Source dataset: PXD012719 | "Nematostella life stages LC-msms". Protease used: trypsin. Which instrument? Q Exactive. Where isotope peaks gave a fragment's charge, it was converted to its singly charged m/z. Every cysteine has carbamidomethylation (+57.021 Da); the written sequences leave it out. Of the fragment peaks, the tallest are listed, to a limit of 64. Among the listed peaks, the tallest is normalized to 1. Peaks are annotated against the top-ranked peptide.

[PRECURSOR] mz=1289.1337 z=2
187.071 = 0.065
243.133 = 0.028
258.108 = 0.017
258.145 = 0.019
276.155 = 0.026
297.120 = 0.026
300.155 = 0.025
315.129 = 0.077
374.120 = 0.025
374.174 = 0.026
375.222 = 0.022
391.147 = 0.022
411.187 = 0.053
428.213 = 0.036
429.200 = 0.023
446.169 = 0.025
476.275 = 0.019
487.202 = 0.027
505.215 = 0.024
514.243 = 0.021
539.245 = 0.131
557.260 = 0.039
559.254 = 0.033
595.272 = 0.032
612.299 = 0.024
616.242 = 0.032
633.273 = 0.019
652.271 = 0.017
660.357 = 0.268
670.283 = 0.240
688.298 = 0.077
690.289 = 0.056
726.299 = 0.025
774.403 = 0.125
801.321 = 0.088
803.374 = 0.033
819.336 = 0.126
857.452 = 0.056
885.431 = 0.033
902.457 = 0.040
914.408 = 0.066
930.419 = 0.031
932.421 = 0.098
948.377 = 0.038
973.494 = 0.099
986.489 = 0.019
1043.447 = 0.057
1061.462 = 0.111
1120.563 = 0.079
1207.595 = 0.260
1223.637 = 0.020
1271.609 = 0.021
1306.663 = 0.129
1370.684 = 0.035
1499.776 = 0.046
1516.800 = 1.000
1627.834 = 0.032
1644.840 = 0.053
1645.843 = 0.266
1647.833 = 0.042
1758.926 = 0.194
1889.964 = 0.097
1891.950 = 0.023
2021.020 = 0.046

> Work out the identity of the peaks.
1516.800,y14
660.357,y6
1645.843,y15
1207.595,y11
670.283,b6-H2O
1758.926,y16
539.245,b5-H2O
1306.663,y12
819.336,b7
774.403,y7
1061.462,b9
973.494,y9
932.421,b8
1889.964,y17
801.321,b7-H2O
1120.563,y10
688.298,b6
315.129,int GEQ
914.408,b8-H2O
187.071,int GE
1043.447,b9-H2O
411.187,b4-H2O
2021.020,y18
1499.776,y14-NH3
902.457,y8
557.260,b5
428.213,int LGEQ
885.431,y8-NH3
1627.834,y15-H2O
243.133,b2
276.155,y2
374.174,int MLE
297.120,int GEQ-H2O
446.169,int GEQM
300.155,b3
505.215,int MMLE
429.200,b4
375.222,y3
391.147,int QMM
1271.609,b11
258.145,y2-H2O
476.275,y4
258.108,int EQ

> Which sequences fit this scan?
ELGEQMMLEPIVSFAQNPSTVEK
Conf.: near certain, 99%

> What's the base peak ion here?
Peak m/z 1516.800 -> y14: the last 14 residues (PIVSFAQNPSTVEK), charge 1+.

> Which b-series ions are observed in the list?
b2, b3, b4, b5, b6, b7, b8, b9 and b11.